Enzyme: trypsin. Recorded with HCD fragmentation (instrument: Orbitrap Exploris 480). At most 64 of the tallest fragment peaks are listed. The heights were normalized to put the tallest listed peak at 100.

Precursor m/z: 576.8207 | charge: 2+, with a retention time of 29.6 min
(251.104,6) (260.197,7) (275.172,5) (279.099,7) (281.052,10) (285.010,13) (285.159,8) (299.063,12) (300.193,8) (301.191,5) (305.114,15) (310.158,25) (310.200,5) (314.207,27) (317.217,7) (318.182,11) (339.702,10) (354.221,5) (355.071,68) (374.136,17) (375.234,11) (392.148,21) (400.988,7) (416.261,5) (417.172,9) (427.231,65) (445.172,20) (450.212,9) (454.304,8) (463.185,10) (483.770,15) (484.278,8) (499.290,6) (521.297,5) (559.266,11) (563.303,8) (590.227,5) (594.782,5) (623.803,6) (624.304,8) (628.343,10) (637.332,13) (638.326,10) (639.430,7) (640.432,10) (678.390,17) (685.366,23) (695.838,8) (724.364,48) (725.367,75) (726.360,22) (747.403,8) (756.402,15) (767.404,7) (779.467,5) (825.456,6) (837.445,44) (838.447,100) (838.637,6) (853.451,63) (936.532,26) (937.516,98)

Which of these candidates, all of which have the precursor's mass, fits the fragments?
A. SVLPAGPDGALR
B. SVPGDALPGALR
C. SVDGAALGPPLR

A, SVLPAGPDGALR. Series b and y, matched ions: 8 for A, 2 for B and 1 for C.

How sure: 0.99
Peak annotations:
300.193,b3+
416.261,y4+
427.231,y9++
483.770,y10++
628.343,y6+
685.366,y7+
756.402,y8+
853.451,y9+